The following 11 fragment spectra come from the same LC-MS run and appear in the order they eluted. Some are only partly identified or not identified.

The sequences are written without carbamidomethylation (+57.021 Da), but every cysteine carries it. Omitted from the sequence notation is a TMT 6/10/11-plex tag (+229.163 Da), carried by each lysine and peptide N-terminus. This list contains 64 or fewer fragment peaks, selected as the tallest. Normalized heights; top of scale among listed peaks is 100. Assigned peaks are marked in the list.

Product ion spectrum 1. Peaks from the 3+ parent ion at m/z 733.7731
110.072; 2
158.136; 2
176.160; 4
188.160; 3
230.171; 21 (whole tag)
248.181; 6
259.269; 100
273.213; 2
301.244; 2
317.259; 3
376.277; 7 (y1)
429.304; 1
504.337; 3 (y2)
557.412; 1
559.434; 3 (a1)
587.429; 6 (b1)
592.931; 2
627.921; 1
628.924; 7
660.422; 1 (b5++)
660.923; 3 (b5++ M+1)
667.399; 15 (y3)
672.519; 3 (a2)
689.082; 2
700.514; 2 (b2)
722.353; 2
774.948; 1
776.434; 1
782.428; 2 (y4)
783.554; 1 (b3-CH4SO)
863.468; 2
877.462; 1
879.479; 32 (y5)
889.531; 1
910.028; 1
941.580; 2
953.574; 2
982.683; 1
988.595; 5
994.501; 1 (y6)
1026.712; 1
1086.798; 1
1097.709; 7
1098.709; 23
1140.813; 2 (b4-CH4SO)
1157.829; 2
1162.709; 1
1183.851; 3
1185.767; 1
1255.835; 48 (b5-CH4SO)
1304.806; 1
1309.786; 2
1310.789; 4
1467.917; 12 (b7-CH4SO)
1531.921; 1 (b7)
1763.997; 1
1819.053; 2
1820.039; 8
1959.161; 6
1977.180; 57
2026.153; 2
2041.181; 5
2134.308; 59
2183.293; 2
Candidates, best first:
#1 KLM(ox)KDPDYQK selected as M+1, probability 0.99
Bonds covered: 8 of 9 | Species: Bacillus subtilis | Precursor neutral mass: 2198.297 Da (M+1 peak)

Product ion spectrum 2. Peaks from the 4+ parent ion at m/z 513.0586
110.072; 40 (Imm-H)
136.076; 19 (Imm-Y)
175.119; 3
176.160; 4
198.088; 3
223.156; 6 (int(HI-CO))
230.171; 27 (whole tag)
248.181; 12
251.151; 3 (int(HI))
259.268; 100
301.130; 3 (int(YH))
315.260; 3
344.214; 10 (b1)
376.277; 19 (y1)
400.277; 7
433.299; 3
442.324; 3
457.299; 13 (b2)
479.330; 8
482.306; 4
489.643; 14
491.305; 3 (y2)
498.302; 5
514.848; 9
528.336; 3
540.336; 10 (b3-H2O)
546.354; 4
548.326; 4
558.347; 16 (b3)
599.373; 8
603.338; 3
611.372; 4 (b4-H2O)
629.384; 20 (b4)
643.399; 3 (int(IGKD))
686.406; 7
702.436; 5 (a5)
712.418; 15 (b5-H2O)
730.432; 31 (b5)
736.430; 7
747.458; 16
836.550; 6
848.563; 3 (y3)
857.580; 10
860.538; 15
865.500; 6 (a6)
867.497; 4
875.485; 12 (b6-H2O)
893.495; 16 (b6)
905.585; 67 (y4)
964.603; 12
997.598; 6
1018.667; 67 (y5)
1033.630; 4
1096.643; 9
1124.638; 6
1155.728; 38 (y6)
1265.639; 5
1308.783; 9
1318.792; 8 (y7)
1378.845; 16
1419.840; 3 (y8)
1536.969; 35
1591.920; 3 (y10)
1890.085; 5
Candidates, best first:
#1 NITATYHIGKDK selected as M+1, probability 0.99
Bonds covered: 11 of 11 | Species: Bacillus subtilis | Precursor neutral mass: 2048.205 Da (M+1 peak)

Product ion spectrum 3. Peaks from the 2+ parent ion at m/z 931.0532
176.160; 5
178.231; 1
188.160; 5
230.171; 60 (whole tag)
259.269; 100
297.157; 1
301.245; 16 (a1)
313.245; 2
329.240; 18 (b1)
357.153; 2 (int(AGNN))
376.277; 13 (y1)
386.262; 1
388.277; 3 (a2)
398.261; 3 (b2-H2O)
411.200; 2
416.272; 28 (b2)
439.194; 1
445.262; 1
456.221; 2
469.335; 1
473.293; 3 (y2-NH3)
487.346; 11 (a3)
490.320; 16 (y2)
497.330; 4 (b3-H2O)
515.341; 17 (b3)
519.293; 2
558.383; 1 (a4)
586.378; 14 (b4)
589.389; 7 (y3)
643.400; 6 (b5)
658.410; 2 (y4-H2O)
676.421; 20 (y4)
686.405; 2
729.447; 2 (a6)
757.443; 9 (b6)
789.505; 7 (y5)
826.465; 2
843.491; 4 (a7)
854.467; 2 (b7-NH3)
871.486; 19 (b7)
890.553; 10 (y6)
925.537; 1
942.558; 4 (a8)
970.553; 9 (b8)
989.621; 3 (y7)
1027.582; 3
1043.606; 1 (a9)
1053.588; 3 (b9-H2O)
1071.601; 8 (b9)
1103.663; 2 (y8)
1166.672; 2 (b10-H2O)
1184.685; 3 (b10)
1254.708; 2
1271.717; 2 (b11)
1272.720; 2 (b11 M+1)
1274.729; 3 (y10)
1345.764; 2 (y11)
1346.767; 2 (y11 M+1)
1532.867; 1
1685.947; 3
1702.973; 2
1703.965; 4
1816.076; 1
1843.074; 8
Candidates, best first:
#1 VSVAGNNVTISVNK selected as M+1, probability 0.99
Bonds covered: 13 of 13 | Precursor neutral mass: 1860.092 Da (M+1 peak)

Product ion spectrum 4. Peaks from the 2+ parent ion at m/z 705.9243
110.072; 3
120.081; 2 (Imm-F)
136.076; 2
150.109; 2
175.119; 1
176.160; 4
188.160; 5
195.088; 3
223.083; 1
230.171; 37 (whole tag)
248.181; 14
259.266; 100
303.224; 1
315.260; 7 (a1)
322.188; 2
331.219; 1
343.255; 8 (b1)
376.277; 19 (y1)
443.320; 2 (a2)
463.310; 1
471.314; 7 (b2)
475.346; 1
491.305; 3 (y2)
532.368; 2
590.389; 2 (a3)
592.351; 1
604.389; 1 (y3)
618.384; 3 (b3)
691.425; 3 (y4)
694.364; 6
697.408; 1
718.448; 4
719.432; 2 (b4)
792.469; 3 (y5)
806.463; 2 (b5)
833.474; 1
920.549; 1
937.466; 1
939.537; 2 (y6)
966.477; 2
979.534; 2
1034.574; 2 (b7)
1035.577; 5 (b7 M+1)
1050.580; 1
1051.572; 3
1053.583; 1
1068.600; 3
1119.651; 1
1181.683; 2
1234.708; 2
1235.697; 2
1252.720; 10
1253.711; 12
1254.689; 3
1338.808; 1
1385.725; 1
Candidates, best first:
#1 LQFTSLDK selected as M+1, probability 0.99
Bonds covered: 7 of 7 | Species: Bacillus subtilis | Precursor neutral mass: 1409.834 Da (M+1 peak)

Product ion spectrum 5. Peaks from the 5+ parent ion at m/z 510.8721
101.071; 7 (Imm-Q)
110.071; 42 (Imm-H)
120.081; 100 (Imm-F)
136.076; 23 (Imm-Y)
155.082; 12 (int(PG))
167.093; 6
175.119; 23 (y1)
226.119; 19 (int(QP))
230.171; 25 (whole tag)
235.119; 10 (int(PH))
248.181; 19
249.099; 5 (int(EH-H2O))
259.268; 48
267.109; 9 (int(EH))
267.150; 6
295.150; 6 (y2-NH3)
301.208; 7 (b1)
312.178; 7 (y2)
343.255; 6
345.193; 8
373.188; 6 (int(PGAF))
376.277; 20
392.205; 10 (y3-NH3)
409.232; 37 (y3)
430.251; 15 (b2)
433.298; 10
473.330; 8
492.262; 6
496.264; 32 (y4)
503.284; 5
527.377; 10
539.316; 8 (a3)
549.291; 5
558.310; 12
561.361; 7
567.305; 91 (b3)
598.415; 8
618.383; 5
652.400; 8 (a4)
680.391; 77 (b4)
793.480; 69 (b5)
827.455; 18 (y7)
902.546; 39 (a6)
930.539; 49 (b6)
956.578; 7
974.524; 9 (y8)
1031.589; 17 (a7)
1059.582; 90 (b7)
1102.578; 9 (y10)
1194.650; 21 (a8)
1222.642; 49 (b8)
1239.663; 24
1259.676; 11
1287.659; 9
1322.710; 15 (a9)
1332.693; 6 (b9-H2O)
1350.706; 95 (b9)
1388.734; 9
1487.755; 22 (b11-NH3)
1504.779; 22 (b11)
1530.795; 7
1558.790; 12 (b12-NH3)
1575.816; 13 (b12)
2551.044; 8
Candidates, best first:
#1 AEHLLHEYQPGAFFLASPHR selected as M+1, probability 0.99
Bonds covered: 17 of 19 | Species: Bacillus subtilis | Precursor neutral mass: 2549.324 Da (M+1 peak)

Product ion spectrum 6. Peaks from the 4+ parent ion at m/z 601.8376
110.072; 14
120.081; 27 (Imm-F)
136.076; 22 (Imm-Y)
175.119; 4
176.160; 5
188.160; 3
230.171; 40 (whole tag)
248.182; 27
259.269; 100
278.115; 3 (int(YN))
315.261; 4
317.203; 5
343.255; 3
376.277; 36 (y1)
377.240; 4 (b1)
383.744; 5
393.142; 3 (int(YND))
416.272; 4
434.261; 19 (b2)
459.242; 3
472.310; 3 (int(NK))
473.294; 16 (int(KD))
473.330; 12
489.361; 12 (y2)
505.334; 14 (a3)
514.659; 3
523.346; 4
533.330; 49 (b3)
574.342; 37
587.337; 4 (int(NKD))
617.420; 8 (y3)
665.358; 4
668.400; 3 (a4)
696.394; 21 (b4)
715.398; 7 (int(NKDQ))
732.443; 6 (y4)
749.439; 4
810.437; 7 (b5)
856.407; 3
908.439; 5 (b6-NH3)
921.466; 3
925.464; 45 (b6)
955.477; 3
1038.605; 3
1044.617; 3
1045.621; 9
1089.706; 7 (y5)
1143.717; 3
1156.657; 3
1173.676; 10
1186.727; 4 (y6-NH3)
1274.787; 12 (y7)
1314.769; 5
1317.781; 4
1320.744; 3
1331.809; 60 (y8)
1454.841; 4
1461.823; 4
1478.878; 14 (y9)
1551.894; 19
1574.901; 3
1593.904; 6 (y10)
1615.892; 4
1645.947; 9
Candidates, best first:
#1 FGVYNDFGANKDQLK selected as M+1, probability 0.99
Bonds covered: 13 of 14 | Species: Bacillus subtilis | Precursor neutral mass: 2403.321 Da (M+1 peak)

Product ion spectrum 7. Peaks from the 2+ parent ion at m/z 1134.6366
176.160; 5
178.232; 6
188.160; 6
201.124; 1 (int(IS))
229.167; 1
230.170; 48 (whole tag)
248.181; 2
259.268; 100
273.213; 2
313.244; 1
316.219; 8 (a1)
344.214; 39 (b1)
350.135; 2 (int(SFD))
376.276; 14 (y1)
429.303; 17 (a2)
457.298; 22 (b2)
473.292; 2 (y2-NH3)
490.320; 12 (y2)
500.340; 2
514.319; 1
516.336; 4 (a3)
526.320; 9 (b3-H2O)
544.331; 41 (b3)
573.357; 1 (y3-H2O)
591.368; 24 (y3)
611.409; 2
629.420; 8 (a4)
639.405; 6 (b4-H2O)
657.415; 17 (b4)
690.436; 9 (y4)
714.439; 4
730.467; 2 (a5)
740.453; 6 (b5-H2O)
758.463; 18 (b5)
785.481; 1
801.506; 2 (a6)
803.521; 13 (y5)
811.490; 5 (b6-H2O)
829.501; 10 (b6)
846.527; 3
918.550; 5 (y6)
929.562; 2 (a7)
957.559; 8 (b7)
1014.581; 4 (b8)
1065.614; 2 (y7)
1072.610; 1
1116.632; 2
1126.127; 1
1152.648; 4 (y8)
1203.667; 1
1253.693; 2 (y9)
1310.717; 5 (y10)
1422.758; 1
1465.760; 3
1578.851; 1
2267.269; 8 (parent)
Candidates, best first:
#1 NISITAQGTSFDLVTNK selected as M+1, probability 0.99
Bonds covered: 16 of 16 | Species: Bacillus subtilis | Precursor neutral mass: 2267.259 Da (M+1 peak)

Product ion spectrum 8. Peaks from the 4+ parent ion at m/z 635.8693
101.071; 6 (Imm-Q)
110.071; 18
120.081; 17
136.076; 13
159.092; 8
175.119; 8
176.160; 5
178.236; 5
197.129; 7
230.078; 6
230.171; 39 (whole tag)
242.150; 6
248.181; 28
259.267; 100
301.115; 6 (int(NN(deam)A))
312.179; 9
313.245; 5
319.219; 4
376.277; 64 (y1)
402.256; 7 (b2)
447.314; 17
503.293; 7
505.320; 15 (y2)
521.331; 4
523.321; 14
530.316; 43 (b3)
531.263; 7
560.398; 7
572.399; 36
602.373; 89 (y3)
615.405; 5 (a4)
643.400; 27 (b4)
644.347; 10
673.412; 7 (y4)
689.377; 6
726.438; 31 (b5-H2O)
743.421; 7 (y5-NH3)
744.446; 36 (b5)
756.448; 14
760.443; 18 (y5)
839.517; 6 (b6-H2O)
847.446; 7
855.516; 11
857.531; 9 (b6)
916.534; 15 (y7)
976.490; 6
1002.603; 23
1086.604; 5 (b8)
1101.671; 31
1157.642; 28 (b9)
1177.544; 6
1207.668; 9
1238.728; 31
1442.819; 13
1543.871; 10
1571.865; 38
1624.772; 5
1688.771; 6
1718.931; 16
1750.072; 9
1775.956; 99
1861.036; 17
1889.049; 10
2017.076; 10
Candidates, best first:
#1 ATQITLNN(deam)ALQLIGVSAPEK, probability 0.65
#2 ATQITLN(deam)NALQLIGVSAPEK, probability 0.35
Species: Bacillus subtilis | Precursor neutral mass: 2539.448 Da

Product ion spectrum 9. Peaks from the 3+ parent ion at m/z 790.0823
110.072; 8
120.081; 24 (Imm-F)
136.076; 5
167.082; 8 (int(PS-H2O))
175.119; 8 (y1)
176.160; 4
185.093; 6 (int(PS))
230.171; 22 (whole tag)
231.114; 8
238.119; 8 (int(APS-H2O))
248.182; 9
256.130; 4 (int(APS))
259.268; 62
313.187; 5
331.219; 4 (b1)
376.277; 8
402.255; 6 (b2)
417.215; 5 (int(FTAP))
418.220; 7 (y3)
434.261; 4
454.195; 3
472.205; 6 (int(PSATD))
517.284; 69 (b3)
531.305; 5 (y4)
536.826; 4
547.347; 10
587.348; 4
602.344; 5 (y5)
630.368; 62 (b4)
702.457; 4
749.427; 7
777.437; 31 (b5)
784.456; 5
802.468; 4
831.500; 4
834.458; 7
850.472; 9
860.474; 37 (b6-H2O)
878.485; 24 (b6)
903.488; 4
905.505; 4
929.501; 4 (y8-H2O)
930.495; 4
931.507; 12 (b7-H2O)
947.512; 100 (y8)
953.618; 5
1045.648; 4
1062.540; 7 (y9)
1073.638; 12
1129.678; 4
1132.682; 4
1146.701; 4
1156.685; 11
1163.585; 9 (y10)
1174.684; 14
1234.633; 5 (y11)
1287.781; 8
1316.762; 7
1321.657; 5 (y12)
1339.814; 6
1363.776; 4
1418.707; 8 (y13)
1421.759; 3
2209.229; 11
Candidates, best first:
#1 TADLFTAPSATDPTFALGWR selected as M+1, probability 0.99
Bonds covered: 16 of 19 | Species: Bacillus subtilis | Precursor neutral mass: 2367.225 Da (M+1 peak)

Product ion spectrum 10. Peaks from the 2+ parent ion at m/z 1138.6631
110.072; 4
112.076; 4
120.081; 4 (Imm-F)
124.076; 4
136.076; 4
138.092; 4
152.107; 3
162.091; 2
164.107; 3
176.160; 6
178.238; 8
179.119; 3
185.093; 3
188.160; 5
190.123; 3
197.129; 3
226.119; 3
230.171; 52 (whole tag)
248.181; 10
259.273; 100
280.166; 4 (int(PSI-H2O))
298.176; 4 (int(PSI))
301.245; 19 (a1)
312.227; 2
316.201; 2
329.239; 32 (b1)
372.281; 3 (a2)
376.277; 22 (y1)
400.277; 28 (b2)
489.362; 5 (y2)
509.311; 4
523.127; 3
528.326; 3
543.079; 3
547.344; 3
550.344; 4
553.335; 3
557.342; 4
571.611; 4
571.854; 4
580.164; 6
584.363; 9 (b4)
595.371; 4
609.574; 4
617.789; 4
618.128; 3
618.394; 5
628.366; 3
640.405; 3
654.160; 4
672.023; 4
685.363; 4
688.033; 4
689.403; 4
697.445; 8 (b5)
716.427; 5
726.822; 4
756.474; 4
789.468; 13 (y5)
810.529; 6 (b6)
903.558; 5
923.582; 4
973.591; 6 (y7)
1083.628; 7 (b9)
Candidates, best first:
#1 VAPSILSADFAALGNEIK selected as M+2, probability 0.99
Bonds covered: 10 of 17 | Species: Bacillus subtilis | Precursor neutral mass: 2275.312 Da (M+2 peak)

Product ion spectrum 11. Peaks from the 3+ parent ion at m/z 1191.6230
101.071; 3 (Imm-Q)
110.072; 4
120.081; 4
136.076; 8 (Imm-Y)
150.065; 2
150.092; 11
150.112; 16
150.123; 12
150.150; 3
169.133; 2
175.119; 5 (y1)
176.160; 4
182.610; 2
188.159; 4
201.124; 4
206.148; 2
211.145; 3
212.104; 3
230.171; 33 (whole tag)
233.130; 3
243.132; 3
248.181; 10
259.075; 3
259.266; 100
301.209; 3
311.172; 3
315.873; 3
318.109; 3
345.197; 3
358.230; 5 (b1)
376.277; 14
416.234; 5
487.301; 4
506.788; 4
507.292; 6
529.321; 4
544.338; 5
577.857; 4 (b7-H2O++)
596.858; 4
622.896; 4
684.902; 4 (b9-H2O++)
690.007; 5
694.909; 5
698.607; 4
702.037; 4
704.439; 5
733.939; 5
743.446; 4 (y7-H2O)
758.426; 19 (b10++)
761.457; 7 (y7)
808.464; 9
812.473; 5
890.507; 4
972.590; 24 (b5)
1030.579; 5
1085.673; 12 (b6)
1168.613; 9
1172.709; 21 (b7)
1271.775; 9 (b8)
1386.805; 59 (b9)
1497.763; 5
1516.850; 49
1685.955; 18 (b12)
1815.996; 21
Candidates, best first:
#1 QKGAEISVDEVAEM(ox)LN(deam)TINYEVVSTLSR selected as M+2, probability 0.50
#2 QKGAEISVDEVAEM(ox)LNTIN(deam)YEVVSTLSR selected as M+2, probability 0.25
#3 QKGAEISVDEVAEM(ox)LNTINYEVVSTLSR selected as M+3, probability 0.15
Species: Bacillus subtilis | Precursor neutral mass: 3571.847 Da (M+2 peak)

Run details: Sample organism: Bacillus subtilis PY79. The sample: strain: PY79; material: mature spores; extract: high pH reversed-phase peptide fraction; fraction: 6. Peptides were produced with trypsin as the protease. Measurements were performed with Orbitrap Fusion as the instrument.